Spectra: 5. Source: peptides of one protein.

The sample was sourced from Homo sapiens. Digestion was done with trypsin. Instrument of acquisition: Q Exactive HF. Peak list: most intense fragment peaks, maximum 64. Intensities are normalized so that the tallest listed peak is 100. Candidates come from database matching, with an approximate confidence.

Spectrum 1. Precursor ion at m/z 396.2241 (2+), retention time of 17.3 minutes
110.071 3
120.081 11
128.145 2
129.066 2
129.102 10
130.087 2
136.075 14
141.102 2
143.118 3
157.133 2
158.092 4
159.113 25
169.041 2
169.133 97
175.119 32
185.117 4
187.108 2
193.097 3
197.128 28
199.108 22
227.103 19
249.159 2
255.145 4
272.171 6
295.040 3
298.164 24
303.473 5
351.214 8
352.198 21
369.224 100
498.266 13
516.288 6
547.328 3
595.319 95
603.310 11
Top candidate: PVPEPPR (confidence 0.99)
Fragment annotation: 175.119 is y(1) | 272.171 is y(2) | 369.224 is y(3) | 498.266 is y(4) | 595.319 is y(5) | 298.164 is y(5)++ | 197.128 is b(2) | 158.092 is y(1)-NH3 | 255.145 is y(2)-NH3 | 351.214 is y(3)-H2O | 352.198 is y(3)-NH3 | 169.133 is a(2) | 199.108 is int(PE-CO) | 227.103 is int(PE)

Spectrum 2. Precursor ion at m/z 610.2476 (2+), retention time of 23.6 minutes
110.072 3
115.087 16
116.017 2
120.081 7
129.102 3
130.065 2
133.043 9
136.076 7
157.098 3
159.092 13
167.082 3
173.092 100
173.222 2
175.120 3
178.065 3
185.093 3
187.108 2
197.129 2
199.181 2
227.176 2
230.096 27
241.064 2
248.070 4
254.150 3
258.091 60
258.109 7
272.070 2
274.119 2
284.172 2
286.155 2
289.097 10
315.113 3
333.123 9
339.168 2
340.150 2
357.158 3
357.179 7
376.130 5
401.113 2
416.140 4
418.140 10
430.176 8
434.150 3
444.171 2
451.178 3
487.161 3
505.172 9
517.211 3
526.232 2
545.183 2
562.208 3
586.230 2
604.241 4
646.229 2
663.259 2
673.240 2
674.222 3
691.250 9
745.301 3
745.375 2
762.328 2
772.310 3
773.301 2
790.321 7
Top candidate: WSC[Carbamidomethyl]QEVPC[Carbamidomethyl]PG (confidence 0.99)
Fragment annotation: 173.092 is y(2) | 333.123 is y(3) | 430.176 is y(4) | 274.119 is b(2) | 434.150 is b(3) | 562.208 is b(4) | 691.250 is b(5) | 790.321 is b(6) | 315.113 is y(3)-H2O | 416.140 is b(3)-H2O | 545.183 is b(4)-NH3 | 673.240 is b(5)-H2O | 674.222 is b(5)-NH3 | 772.310 is b(6)-H2O | 773.301 is b(6)-NH3 | 663.259 is a(5) | 762.328 is a(6) | 339.168 is int(QEV-H2O) | 357.158 is int(VPC[Carbamidomethyl]) | 357.179 is int(QEV) | 376.130 is int(SC[Carbamidomethyl]Q) | 418.140 is int(C[Carbamidomethyl]QE) | 505.172 is int(SC[Carbamidomethyl]QE) | 517.211 is int(C[Carbamidomethyl]QEV) | 133.043 is imm(C(cam)) | 159.092 is imm(W)

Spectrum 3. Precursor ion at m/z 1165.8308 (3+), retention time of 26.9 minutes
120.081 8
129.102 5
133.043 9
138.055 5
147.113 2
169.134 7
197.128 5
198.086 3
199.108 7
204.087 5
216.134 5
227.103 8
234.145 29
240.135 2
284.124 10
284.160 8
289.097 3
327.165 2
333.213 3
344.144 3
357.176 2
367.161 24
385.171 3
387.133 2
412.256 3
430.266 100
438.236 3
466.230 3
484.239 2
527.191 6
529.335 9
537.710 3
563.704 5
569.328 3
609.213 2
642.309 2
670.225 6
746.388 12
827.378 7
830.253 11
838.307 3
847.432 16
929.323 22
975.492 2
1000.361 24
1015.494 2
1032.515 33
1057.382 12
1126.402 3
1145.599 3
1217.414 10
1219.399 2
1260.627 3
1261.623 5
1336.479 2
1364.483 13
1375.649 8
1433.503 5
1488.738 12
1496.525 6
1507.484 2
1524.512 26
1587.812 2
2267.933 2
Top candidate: [Carbamidomethyl]-AC[Carbamidomethyl]EDHC[Carbamidomethyl]VAGC[Carbamidomethyl]FC[Carbamidomethyl]PEGTVLDDIGQTGC[Carbamidomethyl]VPVSK (confidence 0.85); else something else (confidence 0.15)
Fragment annotation: 147.113 is y(1) | 234.145 is y(2) | 333.213 is y(3) | 430.266 is y(4) | 529.335 is y(5) | 746.388 is y(7) | 847.432 is y(8) | 975.492 is y(9) | 1032.515 is y(10) | 1145.599 is y(11) | 1260.627 is y(12) | 1375.649 is y(13) | 1488.738 is y(14) | 1587.812 is y(15) | 289.097 is b(2) | 670.225 is b(5) | 830.253 is b(6) | 929.323 is b(7) | 1000.361 is b(8) | 1057.382 is b(9) | 1217.414 is b(10) | 609.213 is b(10)++ | 1364.483 is b(11) | 1524.512 is b(12) | 129.102 is y(1)-H2O | 216.134 is y(2)-H2O | 412.256 is y(4)-H2O | 1015.494 is y(10)-NH3 | 1336.479 is a(11) | 1496.525 is a(12) | 169.134 is int(VP-CO) | 197.128 is int(VP) | 199.108 is int(PE-CO) | 227.103 is int(PE) | 284.124 is int(PEG) | 284.160 is int(PVS) | 344.144 is int(LDD) | 385.171 is int(PEGT) | 387.133 is int(C[Carbamidomethyl]PE) | 484.239 is int(PEGTV) | 120.081 is imm(F) | 133.043 is imm(C(cam))

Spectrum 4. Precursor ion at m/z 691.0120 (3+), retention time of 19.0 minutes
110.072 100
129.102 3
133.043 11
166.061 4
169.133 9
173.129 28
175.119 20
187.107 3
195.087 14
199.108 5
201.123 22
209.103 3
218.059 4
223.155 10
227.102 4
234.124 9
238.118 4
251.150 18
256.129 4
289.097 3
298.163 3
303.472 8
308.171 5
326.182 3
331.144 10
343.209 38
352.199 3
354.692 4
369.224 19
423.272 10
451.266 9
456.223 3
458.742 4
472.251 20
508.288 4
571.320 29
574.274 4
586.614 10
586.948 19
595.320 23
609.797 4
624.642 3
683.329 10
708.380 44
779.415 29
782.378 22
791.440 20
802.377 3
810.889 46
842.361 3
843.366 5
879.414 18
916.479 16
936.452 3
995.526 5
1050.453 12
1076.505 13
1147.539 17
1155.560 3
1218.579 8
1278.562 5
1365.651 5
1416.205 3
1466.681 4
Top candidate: SILHGPTFAAC[Carbamidomethyl]HAHVEPAR (confidence 0.99)
Fragment annotation: 175.119 is y(1) | 343.209 is y(3) | 472.251 is y(4) | 571.320 is y(5) | 708.380 is y(6) | 354.692 is y(6)++ | 779.415 is y(7) | 916.479 is y(8) | 458.742 is y(8)++ | 1076.505 is y(9) | 1147.539 is y(10) | 574.274 is y(10)++ | 1218.579 is y(11) | 609.797 is y(11)++ | 1365.651 is y(12) | 683.329 is y(12)++ | 1466.681 is y(13) | 782.378 is y(14)++ | 810.889 is y(15)++ | 879.414 is y(16)++ | 586.614 is y(16)+++ | 201.123 is b(2) | 451.266 is b(4) | 508.288 is b(5) | 995.526 is b(10) | 1155.560 is b(11) | 326.182 is y(3)-NH3 | 802.377 is y(15)-NH3++ | 173.129 is a(2) | 423.272 is a(4) | 195.087 is int(HG) | 199.108 is int(PT) | 209.103 is int(HA) | 223.155 is int(LH-CO) | 227.102 is int(EP) | 238.118 is int(GPT-H2O) | 251.150 is int(LH) | 256.129 is int(GPT) | 308.171 is int(LHG) | 110.072 is imm(H) | 133.043 is imm(C(cam)) | 586.948 is y(16)+++ isotope

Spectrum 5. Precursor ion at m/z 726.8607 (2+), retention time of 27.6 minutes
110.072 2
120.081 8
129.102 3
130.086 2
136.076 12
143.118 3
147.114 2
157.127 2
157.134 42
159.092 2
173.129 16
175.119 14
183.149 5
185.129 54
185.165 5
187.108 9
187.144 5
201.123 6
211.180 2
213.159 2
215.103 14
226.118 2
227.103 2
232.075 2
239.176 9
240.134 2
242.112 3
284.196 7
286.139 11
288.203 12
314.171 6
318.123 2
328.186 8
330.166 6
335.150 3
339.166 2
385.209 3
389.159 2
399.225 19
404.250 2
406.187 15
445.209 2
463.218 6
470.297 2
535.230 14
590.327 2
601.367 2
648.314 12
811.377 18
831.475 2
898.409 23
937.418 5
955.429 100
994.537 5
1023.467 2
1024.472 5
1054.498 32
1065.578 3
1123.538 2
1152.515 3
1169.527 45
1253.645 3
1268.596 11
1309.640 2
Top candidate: ALVDVGSYLEAC[Carbamidomethyl]R (confidence 0.99)
Fragment annotation: 175.119 is y(1) | 335.150 is y(2) | 406.187 is y(3) | 535.230 is y(4) | 648.314 is y(5) | 811.377 is y(6) | 898.409 is y(7) | 955.429 is y(8) | 1054.498 is y(9) | 1169.527 is y(10) | 1268.596 is y(11) | 185.129 is b(2) | 284.196 is b(3) | 399.225 is b(4) | 318.123 is y(2)-NH3 | 389.159 is y(3)-NH3 | 937.418 is y(8)-H2O | 157.134 is a(2) | 185.165 is int(LV-CO) | 187.108 is int(VD-CO) | 213.159 is int(LV) | 215.103 is int(VD) | 232.075 is int(AC[Carbamidomethyl]) | 314.171 is int(VDV) | 328.186 is int(LVD) | 136.076 is imm(Y)

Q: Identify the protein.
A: Mucin-5AC (MUC5AC, P98088).